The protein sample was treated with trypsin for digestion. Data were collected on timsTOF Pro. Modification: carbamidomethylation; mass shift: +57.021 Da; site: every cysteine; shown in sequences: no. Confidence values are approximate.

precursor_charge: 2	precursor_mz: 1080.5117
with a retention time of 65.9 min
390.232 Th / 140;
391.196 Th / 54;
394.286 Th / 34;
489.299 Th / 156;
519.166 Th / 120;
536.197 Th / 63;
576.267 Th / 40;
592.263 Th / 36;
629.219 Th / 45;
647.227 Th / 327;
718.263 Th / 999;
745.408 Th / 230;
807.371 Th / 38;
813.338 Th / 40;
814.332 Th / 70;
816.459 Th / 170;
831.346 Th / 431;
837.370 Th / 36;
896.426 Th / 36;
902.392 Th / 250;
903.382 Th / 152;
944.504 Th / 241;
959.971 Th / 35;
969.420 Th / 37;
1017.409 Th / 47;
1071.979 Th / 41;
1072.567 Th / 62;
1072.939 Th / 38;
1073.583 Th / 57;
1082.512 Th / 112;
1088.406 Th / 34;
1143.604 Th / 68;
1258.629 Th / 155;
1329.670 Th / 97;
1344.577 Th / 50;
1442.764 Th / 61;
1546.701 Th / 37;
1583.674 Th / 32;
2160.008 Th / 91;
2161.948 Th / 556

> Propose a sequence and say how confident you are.
[Gln->pyro-Glu]-QEYDQALADAQQANAAVTAAK
Match confidence: high, 99%

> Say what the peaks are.
* 390.232 = y4
* 489.299 = y5
* 745.408 = y8
* 816.459 = y9
* 944.504 = y10
* 1072.567 = y11
* 1143.604 = y12
* 1258.629 = y13
* 1329.670 = y14
* 1442.764 = y15
* 519.166 = b4
* 647.227 = b5
* 718.263 = b6
* 831.346 = b7
* 902.392 = b8
* 1017.409 = b9
* 1344.577 = b12
* 629.219 = b5-H2O
* 813.338 = b7-H2O
* 814.332 = b7-NH3
* 1071.979 = p-NH3 2+
* 2160.008 = p
* 536.197 = internal EYDQ

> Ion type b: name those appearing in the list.
b4, b5, b6, b7, b8, b9 and b12.

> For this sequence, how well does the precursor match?
Calculation gives m/z 1080.5138, hence an error of -2.0 ppm.

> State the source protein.
Multidrug efflux pump subunit AcrA (acrA, P0AE07), residues 141 to 161.